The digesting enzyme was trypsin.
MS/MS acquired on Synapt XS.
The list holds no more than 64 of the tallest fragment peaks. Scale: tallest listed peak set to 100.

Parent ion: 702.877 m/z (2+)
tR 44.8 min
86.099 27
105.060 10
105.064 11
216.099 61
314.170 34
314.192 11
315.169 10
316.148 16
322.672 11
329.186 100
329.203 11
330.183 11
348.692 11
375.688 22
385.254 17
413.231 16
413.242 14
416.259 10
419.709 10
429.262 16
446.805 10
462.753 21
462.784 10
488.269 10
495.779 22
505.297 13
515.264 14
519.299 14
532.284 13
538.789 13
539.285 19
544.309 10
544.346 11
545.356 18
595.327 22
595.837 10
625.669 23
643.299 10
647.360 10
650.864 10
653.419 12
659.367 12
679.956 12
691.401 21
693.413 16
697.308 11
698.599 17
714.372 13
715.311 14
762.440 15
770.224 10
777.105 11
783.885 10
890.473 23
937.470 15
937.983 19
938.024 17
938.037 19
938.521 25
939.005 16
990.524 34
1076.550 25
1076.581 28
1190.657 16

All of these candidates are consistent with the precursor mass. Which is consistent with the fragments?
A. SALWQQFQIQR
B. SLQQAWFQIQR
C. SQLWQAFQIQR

Option: C; peptide: SQLWQAFQIQR.

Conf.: almost certain
Ion assignments: 329.19 = b3+ | 216.10 = b2+ | 86.10 = imm L/I | 1076.55 = y8+ | 890.47 = y7+ | 595.33 = y9++ | 691.40 = y5+ | 762.44 = y6+ | 515.26 = b4+ | 538.79 = y8++ | 714.37 = b6+ | 659.37 = y10++ | 416.26 = y3+